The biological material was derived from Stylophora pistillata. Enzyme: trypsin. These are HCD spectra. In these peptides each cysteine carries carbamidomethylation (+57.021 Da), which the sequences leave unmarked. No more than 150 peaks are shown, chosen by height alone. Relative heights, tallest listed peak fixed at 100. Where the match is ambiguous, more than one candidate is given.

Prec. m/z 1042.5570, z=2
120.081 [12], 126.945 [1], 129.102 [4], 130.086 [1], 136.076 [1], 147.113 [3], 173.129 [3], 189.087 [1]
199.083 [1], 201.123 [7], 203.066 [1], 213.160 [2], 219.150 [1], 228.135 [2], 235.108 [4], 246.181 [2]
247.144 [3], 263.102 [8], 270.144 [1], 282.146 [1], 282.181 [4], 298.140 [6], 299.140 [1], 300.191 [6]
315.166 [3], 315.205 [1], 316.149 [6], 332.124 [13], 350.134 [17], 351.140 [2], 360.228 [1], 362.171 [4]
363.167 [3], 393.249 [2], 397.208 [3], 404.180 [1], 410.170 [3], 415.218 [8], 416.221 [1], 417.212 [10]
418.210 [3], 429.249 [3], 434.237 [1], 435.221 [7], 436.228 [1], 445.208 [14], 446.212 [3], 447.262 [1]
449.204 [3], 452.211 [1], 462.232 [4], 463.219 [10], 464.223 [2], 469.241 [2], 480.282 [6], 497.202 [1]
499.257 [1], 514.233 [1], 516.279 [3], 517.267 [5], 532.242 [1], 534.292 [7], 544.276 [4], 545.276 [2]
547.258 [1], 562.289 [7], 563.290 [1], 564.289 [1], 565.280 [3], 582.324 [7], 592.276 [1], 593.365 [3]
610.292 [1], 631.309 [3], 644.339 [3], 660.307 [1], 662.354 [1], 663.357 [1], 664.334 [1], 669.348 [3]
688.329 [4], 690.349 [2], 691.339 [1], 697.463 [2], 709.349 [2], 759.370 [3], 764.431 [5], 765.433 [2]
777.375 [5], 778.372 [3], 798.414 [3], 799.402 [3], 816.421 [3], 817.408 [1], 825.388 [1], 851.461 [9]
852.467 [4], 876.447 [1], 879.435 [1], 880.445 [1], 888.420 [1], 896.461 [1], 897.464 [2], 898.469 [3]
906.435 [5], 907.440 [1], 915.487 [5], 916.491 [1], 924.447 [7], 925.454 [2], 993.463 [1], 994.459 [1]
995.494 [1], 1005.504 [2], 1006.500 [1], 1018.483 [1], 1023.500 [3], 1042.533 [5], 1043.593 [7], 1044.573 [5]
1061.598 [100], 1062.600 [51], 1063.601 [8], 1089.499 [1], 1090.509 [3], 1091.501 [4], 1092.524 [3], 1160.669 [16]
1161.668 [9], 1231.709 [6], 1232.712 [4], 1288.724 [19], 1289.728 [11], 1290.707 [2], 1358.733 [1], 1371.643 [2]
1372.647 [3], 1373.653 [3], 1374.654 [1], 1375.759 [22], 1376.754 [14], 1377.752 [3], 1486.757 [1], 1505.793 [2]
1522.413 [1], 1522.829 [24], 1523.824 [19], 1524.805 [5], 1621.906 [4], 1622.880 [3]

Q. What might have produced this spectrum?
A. FDSLVFSGAVPLSGNLSFVK
Estimated probability: 0.99
Alternative assignments: none

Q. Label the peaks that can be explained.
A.
120.081 → imm(F)
129.102 → y(1)-18
130.086 → y(1)-17
147.113 → y(1)
173.129 → internal SL-28
201.123 → internal SL
203.066 → internal DS
213.160 → internal LV
219.150 → internal VF-28
228.135 → internal NL
235.108 → a(2)
246.181 → y(2)
247.144 → internal VF
263.102 → b(2)
282.181 → internal SLV-18
298.140 → internal DSL-18
299.140 → internal DSL-18 M+1
300.191 → internal SLV
315.166 → internal NLS
316.149 → internal DSL
332.124 → b(3)-18
350.134 → b(3)
351.140 → b(3) M+1
360.228 → internal LVF
363.167 → internal FSGA
393.249 → y(3)
415.218 → internal DSLV
416.221 → internal DSLV M+1
435.221 → a(4)
436.228 → a(4) M+1
445.208 → b(4)-18
446.212 → b(4)-18 M+1
447.262 → internal SLVF
462.232 → internal NLSF
463.219 → b(4)
464.223 → b(4) M+1
469.241 → internal PLSGN
480.282 → y(4)
534.292 → a(5)
544.276 → b(5)-18
545.276 → b(5)-18 M+1
562.289 → b(5)
563.290 → b(5) M+1
582.324 → internal PLSGNL
593.365 → y(5)
691.339 → b(6)-18
709.349 → b(6)
764.431 → y(7)
765.433 → y(7) M+1
851.461 → y(8)
852.467 → y(8) M+1
906.435 → b(9)-18
907.440 → b(9)-18 M+1
924.447 → b(9)
925.454 → b(9) M+1
1005.504 → b(10)-18
1006.500 → b(10)-18 M+1
1044.573 → y(10)-17
1061.598 → y(10)
1062.600 → y(10) M+1
1063.601 → y(10) M+2
1160.669 → y(11)
1161.668 → y(11) M+1
1231.709 → y(12)
1232.712 → y(12) M+1
1288.724 → y(13)
1289.728 → y(13) M+1
1358.733 → y(14)-17
1375.759 → y(14)
1376.754 → y(14) M+1
1377.752 → y(14) M+2
1505.793 → y(15)-17
1522.829 → y(15)
1523.824 → y(15) M+1
1621.906 → y(16)

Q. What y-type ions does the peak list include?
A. y1, y2, y3, y4, y5, y7, y8, y10, y11, y12, y13, y14, y15 and y16.